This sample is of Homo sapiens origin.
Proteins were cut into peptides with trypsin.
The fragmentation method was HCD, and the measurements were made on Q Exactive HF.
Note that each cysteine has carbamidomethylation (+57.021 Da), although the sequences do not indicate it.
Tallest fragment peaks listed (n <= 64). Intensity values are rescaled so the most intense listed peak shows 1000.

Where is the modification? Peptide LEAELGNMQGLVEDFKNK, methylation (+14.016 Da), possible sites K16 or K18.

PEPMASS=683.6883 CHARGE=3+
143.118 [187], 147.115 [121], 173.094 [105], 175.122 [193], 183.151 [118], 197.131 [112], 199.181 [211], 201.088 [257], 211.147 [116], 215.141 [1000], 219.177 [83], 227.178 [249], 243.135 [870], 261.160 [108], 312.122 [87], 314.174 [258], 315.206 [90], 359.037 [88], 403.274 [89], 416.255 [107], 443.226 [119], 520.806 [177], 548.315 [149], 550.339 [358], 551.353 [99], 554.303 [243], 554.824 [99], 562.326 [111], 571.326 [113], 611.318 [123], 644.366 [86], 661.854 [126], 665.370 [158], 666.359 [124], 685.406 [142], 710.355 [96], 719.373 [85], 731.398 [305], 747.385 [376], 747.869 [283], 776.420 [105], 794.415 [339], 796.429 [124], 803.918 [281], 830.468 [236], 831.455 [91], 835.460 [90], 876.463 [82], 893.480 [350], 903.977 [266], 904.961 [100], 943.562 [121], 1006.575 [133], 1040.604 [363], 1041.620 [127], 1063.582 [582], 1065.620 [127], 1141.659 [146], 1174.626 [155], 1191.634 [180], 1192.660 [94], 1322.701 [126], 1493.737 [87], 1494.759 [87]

The location is K16: LEAELGNMQGLVEDFK(+14.02)NK. Modification at K16 explains y1 at 147.115 and y2 at 261.160; modification at K18 does not.

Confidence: probable, 90%
Explained peaks: 147.115: y1 | 173.094: int. EA-CO | 201.088: int. EA | 215.141: a2 | 243.135: b2 | 261.160: y2 | 314.174: b3 | 403.274: y3 | 443.226: b4 | 550.339: y4 | 661.854: y11^2+ | 665.370: y5 | 710.355: y12-NH3^2+ | 747.385: y13^2+ | 794.415: y6 | 803.918: y14^2+ | 876.463: y7-NH3 | 893.480: y7 | 903.977: y16^2+ | 1006.575: y8 | 1063.582: y9 | 1174.626: y10-NH3 | 1191.634: y10 | 1322.701: y11 | 1493.737: y13